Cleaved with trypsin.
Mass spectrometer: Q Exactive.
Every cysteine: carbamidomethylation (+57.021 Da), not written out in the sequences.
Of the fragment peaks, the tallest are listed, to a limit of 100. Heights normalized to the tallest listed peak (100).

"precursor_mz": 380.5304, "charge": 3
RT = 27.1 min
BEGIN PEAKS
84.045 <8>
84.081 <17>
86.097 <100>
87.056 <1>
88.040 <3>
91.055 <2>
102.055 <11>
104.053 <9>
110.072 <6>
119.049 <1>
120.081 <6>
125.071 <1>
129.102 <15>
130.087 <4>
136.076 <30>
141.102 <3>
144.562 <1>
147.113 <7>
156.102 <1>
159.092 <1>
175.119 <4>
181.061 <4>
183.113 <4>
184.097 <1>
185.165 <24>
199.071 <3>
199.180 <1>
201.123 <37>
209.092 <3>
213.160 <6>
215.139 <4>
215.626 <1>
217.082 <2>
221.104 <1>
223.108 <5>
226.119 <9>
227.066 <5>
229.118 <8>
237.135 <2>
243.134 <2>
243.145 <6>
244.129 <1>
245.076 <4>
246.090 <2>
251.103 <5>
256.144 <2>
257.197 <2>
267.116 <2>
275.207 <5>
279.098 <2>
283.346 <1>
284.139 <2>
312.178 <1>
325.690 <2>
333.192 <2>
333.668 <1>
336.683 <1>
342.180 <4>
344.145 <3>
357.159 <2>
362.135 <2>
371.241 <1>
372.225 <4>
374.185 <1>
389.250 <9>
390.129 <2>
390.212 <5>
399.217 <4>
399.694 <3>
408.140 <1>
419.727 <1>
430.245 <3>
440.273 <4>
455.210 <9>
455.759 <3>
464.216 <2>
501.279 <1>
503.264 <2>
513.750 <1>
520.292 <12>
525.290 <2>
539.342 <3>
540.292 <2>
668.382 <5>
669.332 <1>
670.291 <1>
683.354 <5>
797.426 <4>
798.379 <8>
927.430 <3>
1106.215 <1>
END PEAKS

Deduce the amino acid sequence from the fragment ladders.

The precursor m/z of 380.5304 at charge 3+ translates to a neutral mass of 1138.569 Da.

Starting from water plus a proton (19.018), the y series reads from the C-terminus:
y1 147.113: +128.095 = K
y2 275.207: +128.094 = K
y3 389.250: +114.043 = N
y4 520.292: +131.042 = M
y5 683.354: +163.062 = Y
y6 798.379: +115.025 = D
y7 927.430: +129.051 = E
Step from the last y ion to MH+: 212.15 = a gap consistent with L/I + V

Reading, N- to C-terminus: [gap 212.15]EDYMNKK (unresolved stretches are given as masses).

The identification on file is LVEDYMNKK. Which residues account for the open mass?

212.15: LV, 212.152 by calculation
Whole peptide: calculated 1138.569 Da, measured 1138.569.

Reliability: 99%
Peak assignments: 84.045 [immonium E-H2O], 84.081 [immonium K-NH3], 86.097 [immonium L/I], 87.056 [immonium N], 88.040 [immonium D], 102.055 [immonium E], 104.053 [immonium M], 129.102 [y1-H2O], 130.087 [y1-NH3], 136.076 [immonium Y], 147.113 [y1], 185.165 [a2], 201.123 [internal VE-CO], 213.160 [b2], 217.082 [internal ED-CO], 227.066 [internal ED-H2O], 229.118 [internal VE], 243.145 [internal NK], 245.076 [internal ED], 246.090 [internal MN], 251.103 [internal DY-CO], 257.197 [y2-H2O], 275.207 [y2], 279.098 [internal DY], 333.668 [y5-NH3²⁺], 342.180 [y5²⁺], 344.145 [internal VED], 371.241 [y3-H2O], 372.225 [y3-NH3], 374.185 [internal MNK], 389.250 [y3], 390.129 [internal EDY-H2O], 399.694 [y6²⁺], 408.140 [internal EDY], 455.210 [y7-H2O²⁺], 464.216 [y7²⁺], 503.264 [y4-NH3], 513.750 [y8²⁺], 520.292 [y4], 683.354 [y5], 798.379 [y6], 927.430 [y7]